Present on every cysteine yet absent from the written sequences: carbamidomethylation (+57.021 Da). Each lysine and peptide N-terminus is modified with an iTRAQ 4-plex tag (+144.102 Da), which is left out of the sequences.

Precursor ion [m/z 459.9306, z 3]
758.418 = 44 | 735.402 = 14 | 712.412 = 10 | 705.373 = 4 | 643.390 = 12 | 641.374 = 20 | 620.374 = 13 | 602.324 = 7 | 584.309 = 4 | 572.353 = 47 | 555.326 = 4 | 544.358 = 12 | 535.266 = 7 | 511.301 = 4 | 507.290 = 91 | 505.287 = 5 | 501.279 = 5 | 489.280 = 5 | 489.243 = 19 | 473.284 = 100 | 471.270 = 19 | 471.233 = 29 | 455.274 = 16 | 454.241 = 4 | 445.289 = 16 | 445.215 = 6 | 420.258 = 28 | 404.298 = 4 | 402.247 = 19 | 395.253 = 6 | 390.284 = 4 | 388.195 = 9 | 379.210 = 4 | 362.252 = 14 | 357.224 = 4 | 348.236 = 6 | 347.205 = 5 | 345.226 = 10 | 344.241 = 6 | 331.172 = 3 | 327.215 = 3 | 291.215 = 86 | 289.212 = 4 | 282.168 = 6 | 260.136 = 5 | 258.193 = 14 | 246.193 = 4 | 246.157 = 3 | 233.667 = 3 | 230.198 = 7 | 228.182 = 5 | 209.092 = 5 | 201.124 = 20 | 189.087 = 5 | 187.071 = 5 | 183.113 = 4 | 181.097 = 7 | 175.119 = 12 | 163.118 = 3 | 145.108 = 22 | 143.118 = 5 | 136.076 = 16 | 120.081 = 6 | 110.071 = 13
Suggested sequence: LSQVADISEK [99%]
Calculated monoisotopic mass: 1376.7755 Da
Precursor error: -4.0 ppm
Share of listed intensity explained: 66%
Cleavages seen: 9 of 9
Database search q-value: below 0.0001
Protein match: Fibrous sheath CABYR-binding protein (Fscb, A1EGX6)
Position in protein: 1019-1028
Protein's organism: Mus musculus
Measured neutral mass: 1376.770 Da
Peak annotations: 145.108 [intact tag] | 183.113 [internal IS-H2O] | 187.071 [internal AD] | 201.124 [internal IS] | 230.198 [a1] | 258.193 [b1] | 291.215 [y1] | 327.215 [b2-H2O] | 345.226 [b2] | 402.247 [y2-H2O] | 420.258 [y2] | 445.289 [a3] | 455.274 [b3-H2O] | 473.284 [b3] | 489.280 [y3-H2O] | 507.290 [y3] | 544.358 [a4] | 555.326 [b4-NH3] | 572.353 [b4] | 620.374 [y4] | 643.390 [b5] | 735.402 [y5] | 758.418 [b6]

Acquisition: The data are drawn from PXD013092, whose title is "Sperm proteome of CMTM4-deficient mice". Sampled organism(s): Mus musculus. Conditions of this sample: material: sperm; itraq mix: Cmtm4 knockout and wild type. The digesting enzyme was trypsin. Measured on Q Exactive.